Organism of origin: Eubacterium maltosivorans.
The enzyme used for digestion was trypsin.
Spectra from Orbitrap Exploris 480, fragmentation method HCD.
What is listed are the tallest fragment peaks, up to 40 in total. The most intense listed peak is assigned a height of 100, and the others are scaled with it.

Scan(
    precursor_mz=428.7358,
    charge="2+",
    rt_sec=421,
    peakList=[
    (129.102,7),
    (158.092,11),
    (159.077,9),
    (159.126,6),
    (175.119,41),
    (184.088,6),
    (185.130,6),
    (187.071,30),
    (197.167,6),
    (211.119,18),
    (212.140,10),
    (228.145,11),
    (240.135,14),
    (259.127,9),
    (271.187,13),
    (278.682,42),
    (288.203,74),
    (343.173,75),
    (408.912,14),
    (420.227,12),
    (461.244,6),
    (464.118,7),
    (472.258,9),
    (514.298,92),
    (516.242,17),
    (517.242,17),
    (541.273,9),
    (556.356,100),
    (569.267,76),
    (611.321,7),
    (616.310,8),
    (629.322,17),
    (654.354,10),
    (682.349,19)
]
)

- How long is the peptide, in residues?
  Peptide length = 7 residues.

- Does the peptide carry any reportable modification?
  No, there is none to report.

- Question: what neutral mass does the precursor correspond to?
  From (m/z − 1.00728) × 2 we get 855.457 Da.

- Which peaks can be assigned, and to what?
  * 175.119 = y1+
* 288.203 = y2+
* 514.298 = y4+
* 629.322 = y5+
* 228.145 = b2+
* 343.173 = b3+
* 569.267 = b5+
* 682.349 = b6+
* 158.092 = y1-NH3+
* 211.119 = b2-NH3+
* 541.273 = a5+
* 654.354 = a6+

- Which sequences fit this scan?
  ARDPELR
Confidence: 90%

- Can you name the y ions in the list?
  y1, y2, y4 and y5.